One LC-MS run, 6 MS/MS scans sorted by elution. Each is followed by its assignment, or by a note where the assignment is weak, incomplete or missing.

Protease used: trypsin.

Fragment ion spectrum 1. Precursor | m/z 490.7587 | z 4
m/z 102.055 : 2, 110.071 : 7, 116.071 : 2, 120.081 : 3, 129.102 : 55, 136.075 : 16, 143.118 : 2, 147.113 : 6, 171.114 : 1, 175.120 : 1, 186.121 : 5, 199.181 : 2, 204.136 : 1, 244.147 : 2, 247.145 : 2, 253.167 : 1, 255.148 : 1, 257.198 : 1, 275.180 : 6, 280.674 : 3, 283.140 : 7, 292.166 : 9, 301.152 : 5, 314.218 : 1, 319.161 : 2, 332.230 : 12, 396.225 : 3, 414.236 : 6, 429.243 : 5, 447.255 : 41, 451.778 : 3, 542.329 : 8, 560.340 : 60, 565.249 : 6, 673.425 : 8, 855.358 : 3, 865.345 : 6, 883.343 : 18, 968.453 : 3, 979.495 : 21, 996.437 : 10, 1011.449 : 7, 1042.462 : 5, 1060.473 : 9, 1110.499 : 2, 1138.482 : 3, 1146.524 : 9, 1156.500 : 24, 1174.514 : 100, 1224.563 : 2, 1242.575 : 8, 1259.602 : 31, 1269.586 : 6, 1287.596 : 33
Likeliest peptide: YKGEVSHDGSNLIIN[Deamidated]GKK
Posterior probability: 90%
Lower-ranked matches: none found
Modifications: deamidation on N15
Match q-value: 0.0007
Measured neutral mass: 1959.006 Da
Order not fixed by the main ion series: Y1-K2, G3-S10, G16-K17
What each peak is:
ion	m/z
imm. E	102.055
imm. H	110.071
y1-H2O	129.102
imm. Y	136.075
y1	147.113
y2-H2O	257.198
y5++	280.674
b2	292.166
internal N[Deamidated]GK	301.152
y3-H2O	314.218
y3	332.230
internal KGEV	414.236
y4-H2O	429.243
y4	447.255
y5	560.340
y6	673.425
b10-H2O	1042.462
b10	1060.473
a11	1146.524
b11-H2O	1156.500
b11	1174.514
a12	1259.602
b12-H2O	1269.586
b12	1287.596

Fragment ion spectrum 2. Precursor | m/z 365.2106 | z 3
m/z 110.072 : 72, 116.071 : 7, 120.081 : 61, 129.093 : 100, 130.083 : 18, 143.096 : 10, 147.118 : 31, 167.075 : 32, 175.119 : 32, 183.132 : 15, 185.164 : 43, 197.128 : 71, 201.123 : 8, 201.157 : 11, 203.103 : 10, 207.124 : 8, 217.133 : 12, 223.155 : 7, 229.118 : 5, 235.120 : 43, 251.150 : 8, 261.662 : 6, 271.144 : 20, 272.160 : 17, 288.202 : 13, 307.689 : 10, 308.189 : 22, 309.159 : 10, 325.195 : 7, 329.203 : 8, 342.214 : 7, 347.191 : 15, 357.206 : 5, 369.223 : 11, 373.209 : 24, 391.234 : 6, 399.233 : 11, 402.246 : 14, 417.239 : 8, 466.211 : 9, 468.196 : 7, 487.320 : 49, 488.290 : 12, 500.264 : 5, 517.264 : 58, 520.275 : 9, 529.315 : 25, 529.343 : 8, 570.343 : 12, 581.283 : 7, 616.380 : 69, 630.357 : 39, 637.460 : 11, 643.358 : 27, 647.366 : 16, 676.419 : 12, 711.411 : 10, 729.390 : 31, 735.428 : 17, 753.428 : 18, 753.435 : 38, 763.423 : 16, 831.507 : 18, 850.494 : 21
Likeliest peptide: EIPHSLQIR selected as M+1
Posterior probability: 99%
Lower-ranked matches: none found
Modifications: none
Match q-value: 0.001
Measured neutral mass: 1092.610 Da (M+1 peak)
Order not fixed by the main ion series: E1-I2, L6-Q7
What each peak is:
ion	m/z
imm. H	110.072
y1	175.119
y2	288.202
y3-NH3	399.233
y7-NH3++	417.239
y4	529.343
y5	616.380
y6-H2O	735.428
y6	753.435
y7	850.494

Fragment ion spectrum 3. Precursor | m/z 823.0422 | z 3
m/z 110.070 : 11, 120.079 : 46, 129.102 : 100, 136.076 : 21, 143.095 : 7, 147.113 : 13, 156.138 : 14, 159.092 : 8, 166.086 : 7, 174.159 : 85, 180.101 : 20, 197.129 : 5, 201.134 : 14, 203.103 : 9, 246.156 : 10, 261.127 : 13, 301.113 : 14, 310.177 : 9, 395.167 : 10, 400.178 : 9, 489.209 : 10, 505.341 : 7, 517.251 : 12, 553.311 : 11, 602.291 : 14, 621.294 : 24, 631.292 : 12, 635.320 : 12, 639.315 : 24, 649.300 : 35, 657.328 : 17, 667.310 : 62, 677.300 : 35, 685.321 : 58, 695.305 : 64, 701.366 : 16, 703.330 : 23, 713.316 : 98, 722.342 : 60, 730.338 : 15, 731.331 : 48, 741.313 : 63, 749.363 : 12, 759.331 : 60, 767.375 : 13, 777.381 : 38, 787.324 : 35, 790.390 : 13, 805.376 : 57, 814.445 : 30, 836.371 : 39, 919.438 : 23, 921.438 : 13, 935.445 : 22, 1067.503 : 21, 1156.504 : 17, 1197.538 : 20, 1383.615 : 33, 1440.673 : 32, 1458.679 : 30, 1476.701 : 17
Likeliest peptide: KFYQAEMEELDFVNTTEESR selected as M+1
Posterior probability: 90%
Lower-ranked matches: none found
Modifications: none
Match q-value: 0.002
Measured neutral mass: 2466.105 Da (M+1 peak)
Order not fixed by the main ion series: K1-E6, M7-E9, D11-F12, T16-R20
What each peak is:
ion	m/z
imm. F	120.079
imm. Y	136.076
y5	621.294
y6	722.342
b6-H2O	749.363
b6	767.375
y7	836.371
y8	935.445
b9	1156.504
y10	1197.538

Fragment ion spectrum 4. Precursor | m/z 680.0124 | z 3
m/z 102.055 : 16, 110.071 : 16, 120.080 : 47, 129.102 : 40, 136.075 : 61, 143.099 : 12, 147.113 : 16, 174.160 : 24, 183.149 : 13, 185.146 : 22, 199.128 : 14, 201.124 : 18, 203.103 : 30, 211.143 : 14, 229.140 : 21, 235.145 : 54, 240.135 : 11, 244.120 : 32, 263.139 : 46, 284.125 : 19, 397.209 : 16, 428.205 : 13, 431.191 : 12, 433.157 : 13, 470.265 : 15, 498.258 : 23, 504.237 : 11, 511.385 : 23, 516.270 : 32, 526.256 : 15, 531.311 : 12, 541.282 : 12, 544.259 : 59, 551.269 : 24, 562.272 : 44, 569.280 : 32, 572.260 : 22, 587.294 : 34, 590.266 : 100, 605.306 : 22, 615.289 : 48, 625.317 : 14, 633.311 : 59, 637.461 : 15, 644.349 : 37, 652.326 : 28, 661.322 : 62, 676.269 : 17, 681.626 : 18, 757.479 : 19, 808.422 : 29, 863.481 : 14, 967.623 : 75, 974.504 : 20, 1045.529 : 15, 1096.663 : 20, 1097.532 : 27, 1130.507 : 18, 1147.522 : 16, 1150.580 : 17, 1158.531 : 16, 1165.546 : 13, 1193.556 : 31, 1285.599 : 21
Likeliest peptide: SLISDAEN[Deamidated]GTLPLTYSDIK
Posterior probability: 50%
Lower-ranked matches: none found
Measured neutral mass: 2037.015 Da
What each peak is:
ion	m/z
imm. E	102.055
y1-H2O	129.102
imm. Y	136.075
y1	147.113
b2	201.124
b5-H2O	498.258
b5	516.270
b6	587.294
y5	625.317

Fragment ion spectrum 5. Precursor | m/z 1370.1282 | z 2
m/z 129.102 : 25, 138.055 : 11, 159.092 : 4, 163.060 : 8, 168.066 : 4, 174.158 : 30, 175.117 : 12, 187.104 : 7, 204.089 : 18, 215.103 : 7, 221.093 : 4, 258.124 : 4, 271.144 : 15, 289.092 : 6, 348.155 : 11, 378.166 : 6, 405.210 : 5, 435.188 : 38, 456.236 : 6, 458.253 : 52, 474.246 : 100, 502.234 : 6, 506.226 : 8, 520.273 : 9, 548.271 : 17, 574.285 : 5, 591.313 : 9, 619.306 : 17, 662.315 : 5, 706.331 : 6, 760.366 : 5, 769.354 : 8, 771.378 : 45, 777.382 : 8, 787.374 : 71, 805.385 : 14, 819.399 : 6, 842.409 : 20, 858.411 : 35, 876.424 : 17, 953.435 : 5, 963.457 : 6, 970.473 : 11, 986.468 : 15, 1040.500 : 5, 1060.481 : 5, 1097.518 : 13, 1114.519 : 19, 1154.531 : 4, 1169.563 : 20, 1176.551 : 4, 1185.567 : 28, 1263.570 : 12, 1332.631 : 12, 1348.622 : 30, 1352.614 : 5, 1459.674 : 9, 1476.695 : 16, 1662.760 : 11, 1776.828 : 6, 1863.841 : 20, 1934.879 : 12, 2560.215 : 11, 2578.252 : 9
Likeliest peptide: unknown
Measured neutral mass: 2738.242 Da

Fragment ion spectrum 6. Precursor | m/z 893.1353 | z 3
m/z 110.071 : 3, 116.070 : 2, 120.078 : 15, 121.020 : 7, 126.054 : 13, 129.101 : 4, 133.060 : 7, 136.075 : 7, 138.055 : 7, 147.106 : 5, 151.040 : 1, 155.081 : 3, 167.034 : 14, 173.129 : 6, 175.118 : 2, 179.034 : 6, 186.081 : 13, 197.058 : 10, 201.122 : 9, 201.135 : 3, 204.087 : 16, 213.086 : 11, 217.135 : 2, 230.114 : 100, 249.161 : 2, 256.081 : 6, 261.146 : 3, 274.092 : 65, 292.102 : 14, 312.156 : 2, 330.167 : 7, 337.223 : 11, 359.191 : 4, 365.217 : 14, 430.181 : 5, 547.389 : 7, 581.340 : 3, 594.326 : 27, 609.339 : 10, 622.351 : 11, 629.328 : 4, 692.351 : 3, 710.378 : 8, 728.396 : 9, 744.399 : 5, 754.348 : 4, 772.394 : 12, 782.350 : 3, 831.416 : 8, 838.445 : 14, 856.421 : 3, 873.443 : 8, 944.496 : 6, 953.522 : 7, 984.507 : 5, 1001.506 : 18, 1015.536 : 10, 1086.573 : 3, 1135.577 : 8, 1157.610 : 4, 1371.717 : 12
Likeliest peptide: FHFASIQIAAAFPSSFPDVLGLPDK selected as M+2
Posterior probability: 90%
Lower-ranked matches: none found
Modifications: none
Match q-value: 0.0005
Measured neutral mass: 2676.384 Da (M+2 peak)
Order not fixed by the main ion series: F1-Q7, P13-F16, P17-L22, P23-K25
What each peak is:
ion	m/z
imm. H	110.071
imm. F	120.078
y1-H2O	129.101
y3	359.191
y12-NH3++	629.328
b7	831.416
b8	944.496
y9	953.522
b9	1015.536
b10	1086.573
b11	1157.610
y13	1371.717